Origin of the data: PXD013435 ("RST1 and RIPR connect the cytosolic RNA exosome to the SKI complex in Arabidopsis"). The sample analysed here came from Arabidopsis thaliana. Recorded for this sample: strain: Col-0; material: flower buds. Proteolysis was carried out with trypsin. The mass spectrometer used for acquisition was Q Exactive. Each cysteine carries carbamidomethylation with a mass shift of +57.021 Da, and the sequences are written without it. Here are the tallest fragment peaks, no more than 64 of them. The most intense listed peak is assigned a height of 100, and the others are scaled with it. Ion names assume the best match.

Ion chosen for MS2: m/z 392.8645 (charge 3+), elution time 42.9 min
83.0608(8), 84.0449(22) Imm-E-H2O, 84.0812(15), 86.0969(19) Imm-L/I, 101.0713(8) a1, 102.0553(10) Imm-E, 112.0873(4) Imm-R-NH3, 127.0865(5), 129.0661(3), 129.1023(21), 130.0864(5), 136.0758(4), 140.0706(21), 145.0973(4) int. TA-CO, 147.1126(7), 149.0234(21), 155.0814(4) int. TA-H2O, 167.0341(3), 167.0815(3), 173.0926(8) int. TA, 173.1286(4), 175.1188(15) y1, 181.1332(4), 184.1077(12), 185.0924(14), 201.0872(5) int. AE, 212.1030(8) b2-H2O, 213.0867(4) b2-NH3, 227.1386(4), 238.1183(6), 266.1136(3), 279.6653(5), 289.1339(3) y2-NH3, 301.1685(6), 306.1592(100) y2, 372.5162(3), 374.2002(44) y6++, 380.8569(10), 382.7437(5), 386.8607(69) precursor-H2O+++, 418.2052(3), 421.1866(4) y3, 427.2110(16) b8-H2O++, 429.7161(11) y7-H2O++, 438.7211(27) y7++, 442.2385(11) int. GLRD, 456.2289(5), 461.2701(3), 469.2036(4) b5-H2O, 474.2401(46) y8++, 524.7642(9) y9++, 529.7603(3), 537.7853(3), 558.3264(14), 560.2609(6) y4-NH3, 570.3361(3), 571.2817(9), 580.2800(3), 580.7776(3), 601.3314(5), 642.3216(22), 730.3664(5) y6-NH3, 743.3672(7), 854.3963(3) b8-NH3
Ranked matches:
1) QTAEGLRDMR	99%
Modifications: none
Formula: C46H81N17O17S
Precursor error: -0.0 ppm
Matched intensity: 63%
Backbone bonds with an ion: 7 of 9
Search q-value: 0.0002
From protein: Photosynthetic NDH subunit of lumenal location 2, chloroplastic (PNSL2, Q9XI73)
Neutral mass: 1175.572 Da
Order not shown by the fragments: G5-R7